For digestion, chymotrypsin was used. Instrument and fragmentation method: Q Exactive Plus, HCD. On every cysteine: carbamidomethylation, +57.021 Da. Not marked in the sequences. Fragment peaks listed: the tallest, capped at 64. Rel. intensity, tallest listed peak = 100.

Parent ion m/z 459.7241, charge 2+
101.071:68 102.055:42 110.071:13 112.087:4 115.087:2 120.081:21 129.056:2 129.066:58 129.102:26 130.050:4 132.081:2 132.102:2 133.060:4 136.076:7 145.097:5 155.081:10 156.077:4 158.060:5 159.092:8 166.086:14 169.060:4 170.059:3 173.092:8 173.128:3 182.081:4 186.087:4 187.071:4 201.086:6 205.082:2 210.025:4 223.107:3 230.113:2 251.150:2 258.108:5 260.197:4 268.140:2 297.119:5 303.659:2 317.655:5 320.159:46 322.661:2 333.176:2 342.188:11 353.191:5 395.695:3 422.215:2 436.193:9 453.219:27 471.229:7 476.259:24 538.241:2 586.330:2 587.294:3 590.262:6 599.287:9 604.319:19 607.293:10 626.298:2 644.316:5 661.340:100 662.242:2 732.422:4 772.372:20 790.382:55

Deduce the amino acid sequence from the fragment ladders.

Precursor at m/z 459.7241 and 2+, hence neutral mass 917.434 Da.

y series, read from the C-terminus, starting from water plus a proton (19.018):
y1 166.086: +147.068 = F
y2 223.107: +57.021 = G
y3 320.159: +97.052 = P
y4 476.259: +156.100 = R
y5 604.319: +128.060 = Q
y6 661.340: +57.021 = G
y7 790.382: +129.042 = E
From the final y ion to the whole peptide (MH+): 128.06 = perhaps Q, or A + G (order unknown)

b series | from N-terminus | start H+ (1.007):
b? 129.066: +128.059 = perhaps Q, or A + G (order unknown)
b? 258.108: +129.042 = E
b? 599.287: +341.179 = a gap that this step does not resolve
End of the b ladder to MH+ - H2O: 301.14 = a gap that this step does not resolve

Sequence with mass gaps: [gap 128.059]EGQRPGF.

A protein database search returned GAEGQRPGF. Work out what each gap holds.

128.059 = GA (calculated 128.059)
Peptide mass: 917.436 Da (calculated).

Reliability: firm, 99%
Explained peaks:
661.340  y6
101.071  a2
129.066  b2
790.382  y7
320.159  y3
102.055  imm(E)
476.259  y4
120.081  imm(F)
772.372  y7-H2O
604.319  y5
166.086  y1
342.188  GQR internal
155.081  PG internal
599.287  b6
173.092  AE-CO internal
471.229  EGQR internal
201.086  AE internal
297.119  b4-H2O
644.316  y6-NH3
258.108  b3
187.071  EG internal
112.087  imm(R-NH3)
186.087  GQ internal
169.060  EG-H2O internal
395.695  y7++
587.294  y5-NH3
223.107  y2
322.661  y6-NH3++
230.113  a3